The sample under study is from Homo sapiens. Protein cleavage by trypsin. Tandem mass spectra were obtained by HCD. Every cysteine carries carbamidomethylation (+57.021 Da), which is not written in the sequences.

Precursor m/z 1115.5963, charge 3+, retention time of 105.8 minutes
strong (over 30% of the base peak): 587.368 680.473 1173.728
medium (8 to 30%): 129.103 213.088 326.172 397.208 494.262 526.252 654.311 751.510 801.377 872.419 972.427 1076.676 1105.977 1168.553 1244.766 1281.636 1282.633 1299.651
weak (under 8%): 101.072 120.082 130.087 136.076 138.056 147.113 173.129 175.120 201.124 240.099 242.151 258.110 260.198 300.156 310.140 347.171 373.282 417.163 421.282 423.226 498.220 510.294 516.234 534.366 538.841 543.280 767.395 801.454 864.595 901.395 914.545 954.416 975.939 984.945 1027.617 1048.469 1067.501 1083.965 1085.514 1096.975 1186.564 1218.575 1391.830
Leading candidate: TEADVEQQALTLPDLAEQFAPPDIAPPLLIK isolated at M+1
Certainty: 90%
Alternatives: none in contention
Mods: none
Formula: C152H243N35O49
Calculated monoisotopic mass: 3342.7599 Da
Matched intensity: 82%
Bond coverage: 17 of 30
From protein: Phosphatidylinositol 3-kinase regulatory subunit alpha (PIK3R1, P27986)
Residues: 104-134
Taxon: Homo sapiens
Order taken from the database: T1-D4, E6-Q8, P13-Q18, P22-D23, P26-L28
Fragment assignments:
101.072 Q immonium
120.082 F immonium
129.103 y_1-18
130.087 y_1-17
147.113 y_1
213.088 b_2-18
240.099 int EQ-18
258.110 int EQ
260.198 y_2
300.156 int DLA
310.140 int PPD
326.172 int LPD
347.171 int QFA
373.282 y_3
397.208 int PDLA
417.163 b_4
421.282 int PPLL
423.226 int PPDI
494.262 int PPDIA
498.220 b_5-18
516.234 b_5
526.252 int PDLAE
534.366 int PPLLI
538.841 y_10^2+
587.368 y_11^2+
654.311 int PDLAEQ
680.473 y_6
751.510 y_7
864.595 y_8
901.395 b_8
954.416 b_9-18
972.427 b_9
1067.501 b_10-18
1076.676 y_10
1085.514 b_10
1168.553 b_11-18
1173.728 y_11
1186.564 b_11
1244.766 y_12
1281.636 b_12-18
1282.633 b_12-18 iso1
1299.651 b_12
1391.830 y_13